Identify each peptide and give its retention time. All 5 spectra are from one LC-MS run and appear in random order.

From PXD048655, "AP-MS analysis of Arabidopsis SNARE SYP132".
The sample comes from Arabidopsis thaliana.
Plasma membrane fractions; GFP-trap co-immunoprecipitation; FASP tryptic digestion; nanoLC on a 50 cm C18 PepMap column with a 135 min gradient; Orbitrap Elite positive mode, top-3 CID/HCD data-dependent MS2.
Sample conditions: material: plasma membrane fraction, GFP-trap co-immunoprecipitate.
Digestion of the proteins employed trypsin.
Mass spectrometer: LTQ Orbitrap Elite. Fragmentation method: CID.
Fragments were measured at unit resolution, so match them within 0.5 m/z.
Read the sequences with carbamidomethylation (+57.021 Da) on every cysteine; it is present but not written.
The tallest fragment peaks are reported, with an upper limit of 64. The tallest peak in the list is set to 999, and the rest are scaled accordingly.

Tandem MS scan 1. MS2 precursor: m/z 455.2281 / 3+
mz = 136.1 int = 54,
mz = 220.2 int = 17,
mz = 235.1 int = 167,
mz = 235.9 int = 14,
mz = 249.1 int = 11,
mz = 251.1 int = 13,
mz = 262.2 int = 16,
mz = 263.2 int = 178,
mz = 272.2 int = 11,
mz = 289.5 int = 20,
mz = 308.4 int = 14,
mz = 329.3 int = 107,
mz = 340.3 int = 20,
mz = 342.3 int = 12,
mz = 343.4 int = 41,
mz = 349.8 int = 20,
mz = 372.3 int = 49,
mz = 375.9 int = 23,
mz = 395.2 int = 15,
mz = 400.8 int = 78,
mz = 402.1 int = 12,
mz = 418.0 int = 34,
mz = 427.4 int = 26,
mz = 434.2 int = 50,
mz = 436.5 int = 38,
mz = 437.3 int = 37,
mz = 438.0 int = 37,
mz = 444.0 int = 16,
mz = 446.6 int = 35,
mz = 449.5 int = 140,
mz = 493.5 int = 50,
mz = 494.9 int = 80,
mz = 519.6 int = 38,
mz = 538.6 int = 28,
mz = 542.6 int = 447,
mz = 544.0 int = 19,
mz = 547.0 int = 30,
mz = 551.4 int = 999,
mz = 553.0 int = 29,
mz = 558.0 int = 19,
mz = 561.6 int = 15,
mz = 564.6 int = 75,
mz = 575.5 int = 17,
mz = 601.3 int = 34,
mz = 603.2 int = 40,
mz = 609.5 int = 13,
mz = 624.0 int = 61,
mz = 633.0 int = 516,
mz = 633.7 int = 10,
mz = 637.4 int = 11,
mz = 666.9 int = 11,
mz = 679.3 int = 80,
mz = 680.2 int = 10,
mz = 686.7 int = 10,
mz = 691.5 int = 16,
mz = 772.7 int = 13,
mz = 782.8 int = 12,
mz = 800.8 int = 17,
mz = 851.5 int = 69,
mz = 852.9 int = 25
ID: VYLHTADAGM(ox)AAK (very high, 99%)
Peak annotations: y3 at 289.5, y5 at 493.5, y6 at 564.6, y7 at 679.3, y7++ at 340.3, y8++ at 375.9, y9 at 851.5, y10++ at 494.9, y11++ at 551.4, y12++ at 633.0, b2 at 263.2, b6++ at 343.4, b7++ at 400.8, b10++ at 538.6, y11-H2O++ at 542.6, a2 at 235.1, parent-H2O+++ at 449.5, imm. Y at 136.1, y7 13C at 680.2
Eluted at 22.4 min

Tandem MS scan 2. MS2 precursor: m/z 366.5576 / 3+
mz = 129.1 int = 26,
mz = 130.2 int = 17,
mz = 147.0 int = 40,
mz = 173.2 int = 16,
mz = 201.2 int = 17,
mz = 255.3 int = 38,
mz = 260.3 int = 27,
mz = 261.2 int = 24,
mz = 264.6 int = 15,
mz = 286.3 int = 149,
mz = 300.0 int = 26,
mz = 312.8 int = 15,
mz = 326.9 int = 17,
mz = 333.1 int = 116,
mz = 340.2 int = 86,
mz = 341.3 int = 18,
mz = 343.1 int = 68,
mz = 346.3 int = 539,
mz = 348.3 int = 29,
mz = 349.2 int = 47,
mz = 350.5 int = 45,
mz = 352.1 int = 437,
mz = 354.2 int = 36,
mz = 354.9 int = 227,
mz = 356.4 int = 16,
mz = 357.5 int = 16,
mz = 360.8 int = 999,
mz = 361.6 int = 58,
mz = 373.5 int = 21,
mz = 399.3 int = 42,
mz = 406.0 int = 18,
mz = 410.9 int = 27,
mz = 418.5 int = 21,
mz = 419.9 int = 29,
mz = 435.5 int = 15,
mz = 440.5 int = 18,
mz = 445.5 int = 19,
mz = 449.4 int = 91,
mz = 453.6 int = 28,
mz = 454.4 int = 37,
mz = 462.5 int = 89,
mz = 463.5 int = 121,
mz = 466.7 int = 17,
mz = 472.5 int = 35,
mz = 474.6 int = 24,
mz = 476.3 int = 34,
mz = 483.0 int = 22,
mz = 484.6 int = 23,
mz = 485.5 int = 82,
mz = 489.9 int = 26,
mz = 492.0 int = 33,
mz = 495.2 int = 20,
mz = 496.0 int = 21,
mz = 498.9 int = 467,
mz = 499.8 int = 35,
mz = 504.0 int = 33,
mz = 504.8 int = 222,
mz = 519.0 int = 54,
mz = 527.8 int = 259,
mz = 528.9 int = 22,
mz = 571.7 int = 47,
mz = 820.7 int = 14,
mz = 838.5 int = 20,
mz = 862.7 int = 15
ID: ISVGDVLGPLK (high, 85%)
Peak annotations: y2 at 260.3, y5 at 527.8, y9++ at 449.4, b5 at 472.5, b6 at 571.7, b6++ at 286.3, b7++ at 343.1, parent-H2O+++ at 360.8, y5 13C at 528.9
Eluted at 25.4 min

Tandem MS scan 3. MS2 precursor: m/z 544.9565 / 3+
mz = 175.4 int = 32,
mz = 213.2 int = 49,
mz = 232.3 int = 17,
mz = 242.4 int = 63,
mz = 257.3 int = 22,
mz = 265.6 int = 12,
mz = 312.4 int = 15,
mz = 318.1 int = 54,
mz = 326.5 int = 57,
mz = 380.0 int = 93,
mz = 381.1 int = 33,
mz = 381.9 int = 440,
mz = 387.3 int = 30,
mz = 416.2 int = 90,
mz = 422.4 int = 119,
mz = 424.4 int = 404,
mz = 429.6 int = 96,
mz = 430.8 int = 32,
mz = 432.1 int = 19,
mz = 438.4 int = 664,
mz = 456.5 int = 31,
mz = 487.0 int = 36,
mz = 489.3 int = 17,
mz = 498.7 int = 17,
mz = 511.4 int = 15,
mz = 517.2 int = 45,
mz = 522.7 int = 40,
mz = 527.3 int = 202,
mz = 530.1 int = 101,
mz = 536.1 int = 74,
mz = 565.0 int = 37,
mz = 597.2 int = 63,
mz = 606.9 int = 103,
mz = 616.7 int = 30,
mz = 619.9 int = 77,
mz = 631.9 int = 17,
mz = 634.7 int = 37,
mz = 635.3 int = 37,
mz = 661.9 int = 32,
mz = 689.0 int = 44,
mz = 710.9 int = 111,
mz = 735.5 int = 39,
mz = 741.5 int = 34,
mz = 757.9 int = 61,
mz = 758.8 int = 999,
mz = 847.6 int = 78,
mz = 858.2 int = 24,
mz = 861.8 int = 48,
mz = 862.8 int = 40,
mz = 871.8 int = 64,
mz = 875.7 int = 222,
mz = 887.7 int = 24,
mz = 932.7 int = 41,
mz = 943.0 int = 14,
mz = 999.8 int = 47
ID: RQHPDQIPSSQIAR (very high, 99%)
Peak annotations: y1 at 175.4, y7 at 758.8, y7++ at 380.0, y8 at 871.8, y9 at 999.8, b3 at 422.4, b5 at 634.7, b6++ at 381.9, b7 at 875.7, b7++ at 438.4, b8++ at 487.0, b7-H2O++ at 429.6, a2 at 257.3
Eluted at 22.1 min

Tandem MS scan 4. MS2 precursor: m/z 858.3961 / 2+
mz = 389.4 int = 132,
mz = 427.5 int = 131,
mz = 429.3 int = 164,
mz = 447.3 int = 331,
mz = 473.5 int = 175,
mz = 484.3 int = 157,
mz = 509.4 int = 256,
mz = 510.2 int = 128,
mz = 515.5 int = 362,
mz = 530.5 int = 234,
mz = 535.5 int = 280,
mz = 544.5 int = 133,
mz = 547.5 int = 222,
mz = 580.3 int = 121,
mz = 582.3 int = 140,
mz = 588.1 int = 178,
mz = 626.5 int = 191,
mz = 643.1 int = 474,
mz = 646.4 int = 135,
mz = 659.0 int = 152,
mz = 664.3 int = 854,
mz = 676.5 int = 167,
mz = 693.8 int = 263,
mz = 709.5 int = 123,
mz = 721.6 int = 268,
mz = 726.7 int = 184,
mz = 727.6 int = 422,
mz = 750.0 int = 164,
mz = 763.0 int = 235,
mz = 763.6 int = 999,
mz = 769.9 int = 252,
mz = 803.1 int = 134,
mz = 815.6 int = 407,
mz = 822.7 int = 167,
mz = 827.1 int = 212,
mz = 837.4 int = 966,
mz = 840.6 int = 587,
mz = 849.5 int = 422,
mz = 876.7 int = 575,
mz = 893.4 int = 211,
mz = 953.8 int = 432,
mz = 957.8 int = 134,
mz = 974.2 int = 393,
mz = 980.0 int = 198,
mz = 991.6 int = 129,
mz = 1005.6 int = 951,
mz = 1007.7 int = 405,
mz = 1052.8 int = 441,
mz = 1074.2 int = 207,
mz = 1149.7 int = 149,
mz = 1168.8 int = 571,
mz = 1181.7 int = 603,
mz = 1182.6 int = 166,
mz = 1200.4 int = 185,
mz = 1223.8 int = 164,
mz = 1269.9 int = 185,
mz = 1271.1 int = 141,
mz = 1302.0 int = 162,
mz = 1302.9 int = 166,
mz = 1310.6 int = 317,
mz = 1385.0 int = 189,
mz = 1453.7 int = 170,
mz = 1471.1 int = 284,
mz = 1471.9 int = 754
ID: IMSDTYEIVEECVK (very high, 99%)
Peak annotations: y4 at 535.5, y5 at 664.3, y6 at 763.6, y7 at 876.7, y8 at 1005.6, y9 at 1168.8, y10 at 1269.9, y11 at 1385.0, y12 at 1471.9, b4 at 447.3, b7 at 840.6, b8 at 953.8, b9 at 1052.8, b10 at 1181.7, b11 at 1310.6, y3-NH3 at 389.4, b4-H2O at 429.3, b5-H2O at 530.5, parent-H2O++ at 849.5, b10 13C at 1182.6
Eluted at 50.5 min

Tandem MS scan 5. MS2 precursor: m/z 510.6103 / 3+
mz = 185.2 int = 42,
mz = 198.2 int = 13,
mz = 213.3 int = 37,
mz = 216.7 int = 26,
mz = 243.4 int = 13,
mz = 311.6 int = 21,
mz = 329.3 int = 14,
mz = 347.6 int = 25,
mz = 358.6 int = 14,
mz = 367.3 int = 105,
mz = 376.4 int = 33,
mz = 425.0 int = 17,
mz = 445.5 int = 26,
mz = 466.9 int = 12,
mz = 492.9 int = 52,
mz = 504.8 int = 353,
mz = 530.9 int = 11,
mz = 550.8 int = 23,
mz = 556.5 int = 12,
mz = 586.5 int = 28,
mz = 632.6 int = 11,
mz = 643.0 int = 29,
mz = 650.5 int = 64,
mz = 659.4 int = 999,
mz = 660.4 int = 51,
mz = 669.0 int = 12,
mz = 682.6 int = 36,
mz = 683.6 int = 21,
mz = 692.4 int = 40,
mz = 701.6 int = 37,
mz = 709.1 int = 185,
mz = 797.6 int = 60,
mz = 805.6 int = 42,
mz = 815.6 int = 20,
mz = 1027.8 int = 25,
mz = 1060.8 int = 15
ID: LVTRPDDTEEKVK (very high, 99%)
Peak annotations: y6++ at 367.3, y11++ at 659.4, y12++ at 709.1, b2 at 213.3, b6 at 682.6, b7 at 797.6, b9 at 1027.8, b11++ at 643.0, b12++ at 692.4, y11-H2O++ at 650.5, a2 at 185.2, parent-H2O+++ at 504.8
Eluted at 19.4 min